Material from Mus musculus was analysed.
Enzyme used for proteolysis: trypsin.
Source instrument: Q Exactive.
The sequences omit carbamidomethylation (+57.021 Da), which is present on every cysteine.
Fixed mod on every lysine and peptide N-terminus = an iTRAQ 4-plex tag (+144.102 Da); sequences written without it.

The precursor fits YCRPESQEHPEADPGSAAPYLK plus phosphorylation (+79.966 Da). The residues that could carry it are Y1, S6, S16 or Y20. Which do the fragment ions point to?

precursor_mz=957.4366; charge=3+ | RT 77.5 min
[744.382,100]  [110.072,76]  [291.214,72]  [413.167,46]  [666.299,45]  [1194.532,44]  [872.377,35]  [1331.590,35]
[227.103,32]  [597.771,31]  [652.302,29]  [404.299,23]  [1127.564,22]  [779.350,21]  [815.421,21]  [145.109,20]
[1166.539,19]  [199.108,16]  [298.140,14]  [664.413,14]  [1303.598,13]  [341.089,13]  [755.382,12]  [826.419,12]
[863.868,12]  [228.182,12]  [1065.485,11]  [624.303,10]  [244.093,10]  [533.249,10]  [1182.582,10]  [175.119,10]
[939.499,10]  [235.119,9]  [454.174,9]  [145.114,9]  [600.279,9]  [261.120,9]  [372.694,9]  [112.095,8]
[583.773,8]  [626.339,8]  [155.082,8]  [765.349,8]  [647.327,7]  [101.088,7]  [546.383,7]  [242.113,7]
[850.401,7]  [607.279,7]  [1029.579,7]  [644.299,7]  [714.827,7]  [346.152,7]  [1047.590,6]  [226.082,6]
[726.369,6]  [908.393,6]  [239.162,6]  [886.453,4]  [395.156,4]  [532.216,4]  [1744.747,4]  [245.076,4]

The site is Y20, that is, YCRPESQEHPEADPGSAAPY(+79.97)LK. The ion evidence from y4++ at 372.694, y4 at 744.382 and y5 at 815.421 matches a modified Y20 and not a modification on S16. b9++ at 666.299, y4 at 744.382 and b8 at 1194.532 will fit Y20 but will not fit S6. The signal assigned to b9++ at 666.299, y4 at 744.382 and b8 at 1194.532 is compatible with Y20 and not with Y1.

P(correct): 0.99
Ions assigned: y1 = 291.214; y2 = 404.299; y3 = 647.327; y4 = 744.382; y4++ = 372.694; y5 = 815.421; y6 = 886.453; y9 = 1127.564; b3 = 624.303; b5 = 850.401; b7 = 1065.485; b7++ = 533.249; b8 = 1194.532; b8++ = 597.771; b9 = 1331.590; b9++ = 666.299; b10++ = 714.827; b11++ = 779.350; b13++ = 872.377; y4-H2O = 726.369; b3-NH3 = 607.279; b13-NH3++ = 863.868; a8 = 1166.539; a9 = 1303.598; PG internal = 155.082; PE-CO internal = 199.108; PE internal = 227.103; HP internal = 235.119; PGS internal = 242.113; PEA internal = 298.140; PY(+79.97) internal = 341.089; PEAD internal = 413.167; PY(+79.97)L internal = 454.174; imm H = 110.072; intact tag = 145.109